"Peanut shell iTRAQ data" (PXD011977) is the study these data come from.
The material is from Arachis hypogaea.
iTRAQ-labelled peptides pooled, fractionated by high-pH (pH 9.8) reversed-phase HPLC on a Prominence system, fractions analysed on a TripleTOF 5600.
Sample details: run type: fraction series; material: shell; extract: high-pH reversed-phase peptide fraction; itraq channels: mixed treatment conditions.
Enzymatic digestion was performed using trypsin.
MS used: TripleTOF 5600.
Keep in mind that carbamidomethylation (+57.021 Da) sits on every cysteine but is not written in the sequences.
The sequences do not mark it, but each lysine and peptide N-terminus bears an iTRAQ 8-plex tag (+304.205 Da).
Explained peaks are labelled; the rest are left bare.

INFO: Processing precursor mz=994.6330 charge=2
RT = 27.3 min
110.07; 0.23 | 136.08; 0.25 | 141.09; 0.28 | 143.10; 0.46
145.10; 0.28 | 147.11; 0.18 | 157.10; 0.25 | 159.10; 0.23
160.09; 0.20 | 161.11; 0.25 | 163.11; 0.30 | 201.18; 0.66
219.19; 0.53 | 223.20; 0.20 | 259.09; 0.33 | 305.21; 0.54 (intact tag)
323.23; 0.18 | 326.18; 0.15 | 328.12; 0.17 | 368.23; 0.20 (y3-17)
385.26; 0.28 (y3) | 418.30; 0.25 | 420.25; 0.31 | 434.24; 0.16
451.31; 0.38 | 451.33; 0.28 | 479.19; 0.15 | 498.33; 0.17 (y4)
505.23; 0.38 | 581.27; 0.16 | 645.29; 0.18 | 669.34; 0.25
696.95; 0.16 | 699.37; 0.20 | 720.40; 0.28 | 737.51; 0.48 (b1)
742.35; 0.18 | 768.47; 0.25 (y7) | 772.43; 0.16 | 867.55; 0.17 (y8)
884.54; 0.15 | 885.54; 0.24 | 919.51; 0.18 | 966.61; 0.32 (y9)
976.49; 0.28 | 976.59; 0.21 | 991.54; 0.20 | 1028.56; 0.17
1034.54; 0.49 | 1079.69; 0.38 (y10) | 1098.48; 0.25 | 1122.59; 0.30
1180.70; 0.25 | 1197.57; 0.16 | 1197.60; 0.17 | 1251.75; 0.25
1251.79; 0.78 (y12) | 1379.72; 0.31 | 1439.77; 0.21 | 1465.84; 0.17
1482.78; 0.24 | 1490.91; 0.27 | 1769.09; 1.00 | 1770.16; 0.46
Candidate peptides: {"KATLVVGNVLPLR": "99%"}
Mods: only the fixed ones
Calculated monoisotopic mass: 1987.2767 Da
Precursor mass error: -12.7 ppm
Explained intensity: 20%
Bonds covered: 7 of 12
Residues whose order the peaks leave open: A2-T3, G7-V9, P11-R13